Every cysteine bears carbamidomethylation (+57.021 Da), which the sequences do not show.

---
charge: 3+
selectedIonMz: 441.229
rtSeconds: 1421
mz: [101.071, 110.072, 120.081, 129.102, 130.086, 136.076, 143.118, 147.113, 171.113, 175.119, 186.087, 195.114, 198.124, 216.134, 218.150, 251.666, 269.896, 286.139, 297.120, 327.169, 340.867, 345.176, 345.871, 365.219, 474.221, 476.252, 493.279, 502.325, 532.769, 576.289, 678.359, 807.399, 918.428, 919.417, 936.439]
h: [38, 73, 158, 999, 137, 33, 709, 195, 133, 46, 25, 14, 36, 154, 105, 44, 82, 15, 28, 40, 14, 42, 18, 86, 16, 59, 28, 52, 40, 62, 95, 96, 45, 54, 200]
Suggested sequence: AVSKEEGQQFAK (almost certain)
Molecular formula: C57H92N16O20 | Calculated monoisotopic mass: 1320.6674 Da | Share of listed intensity explained: 89% | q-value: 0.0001 | Measured neutral mass: 1320.665 Da | Residues the ladder does not order: A1-V2, G7-Q8
Peaks accounted for: {"101.071": "immonium Q", "120.081": "immonium F", "129.102": "y1-H2O+", "130.086": "y1-NH3+", "143.118": "a2+", "147.113": "y1+", "171.113": "b2+", "186.087": "int(GQ)", "198.124": "int(SK-H2O)", "216.134": "int(SK)", "218.150": "y2+", "327.169": "int(SKE-H2O)", "345.176": "int(SKE)", "365.219": "y3+", "474.221": "int(SKEE)", "476.252": "y4-NH3+", "493.279": "y4+", "532.769": "y9++", "576.289": "y10++", "678.359": "y6+", "807.399": "y7+", "918.428": "y8-H2O+", "919.417": "y8-NH3+", "936.439": "y8+"}

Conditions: Sample organism: Arabidopsis thaliana. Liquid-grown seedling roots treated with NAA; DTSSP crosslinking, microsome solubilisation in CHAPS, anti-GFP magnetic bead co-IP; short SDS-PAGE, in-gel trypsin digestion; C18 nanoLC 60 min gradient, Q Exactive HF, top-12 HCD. Sample details: strain: Col-0; material: roots; treatment: naphthyl acetic acid; dose: 5 µM; time: 3 days after treatment (17 days growth); medium: 0.3x Murashige and Skoog, 1% sucrose, liquid; extract: anti-GFP co-immunoprecipitation of crosslinked microsomes. Proteins were digested with trypsin.